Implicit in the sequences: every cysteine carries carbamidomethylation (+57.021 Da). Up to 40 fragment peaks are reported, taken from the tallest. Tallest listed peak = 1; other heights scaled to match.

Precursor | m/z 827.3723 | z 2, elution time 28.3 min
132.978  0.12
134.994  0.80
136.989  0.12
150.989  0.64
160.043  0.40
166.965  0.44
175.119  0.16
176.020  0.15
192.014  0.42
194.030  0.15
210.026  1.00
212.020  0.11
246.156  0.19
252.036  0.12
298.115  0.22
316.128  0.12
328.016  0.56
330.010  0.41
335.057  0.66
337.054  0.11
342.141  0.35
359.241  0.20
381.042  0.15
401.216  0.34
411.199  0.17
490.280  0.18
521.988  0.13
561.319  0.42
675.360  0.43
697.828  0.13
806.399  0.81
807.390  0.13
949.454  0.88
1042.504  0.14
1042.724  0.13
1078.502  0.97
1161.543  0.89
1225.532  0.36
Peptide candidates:
#1 SGGGGLM(+15.99)EE(+14.02)MNAMLAR | fairly confident, 85%
Elemental formula: C65H112N20O24S3
Backbone bonds with an ion: 11 of 15
Protein's organism: Homo sapiens
Observed mass: 1652.730 Da
Residues the ladder does not order: S1-G5
Matched peaks: 175.119 = y1 +R, 246.156 = y2 +A, 359.241 = y3 +L, 490.280 = y4 +M, 561.319 = y5 +A, 675.360 = y6 +N, 806.399 = y7 +M, 949.454 = y8 +E(+14.02), 1078.502 = y9 +E, 1225.532 = y10 +M(+15.99), 316.128 = b5, 1161.543 = y10-CH4SO, 298.115 = b5-H2O, 411.199 = b6-H2O

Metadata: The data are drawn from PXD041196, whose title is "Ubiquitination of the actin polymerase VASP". The material is from Homo sapiens. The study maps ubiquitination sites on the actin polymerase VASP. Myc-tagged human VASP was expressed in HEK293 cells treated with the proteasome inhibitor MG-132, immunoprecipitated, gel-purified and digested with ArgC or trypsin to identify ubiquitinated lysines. Conditions of this sample: strain: HEK293; material: immunoprecipitated Myc-VASP gel band; genotype: overexpression of Myc-tagged human VASP; treatment: MG-132; dose: 10 µM; time: 1 h; extract: Myc immunoprecipitation. Protease: trypsin. MS2 spectra: HCD, acquired on Q Exactive HF.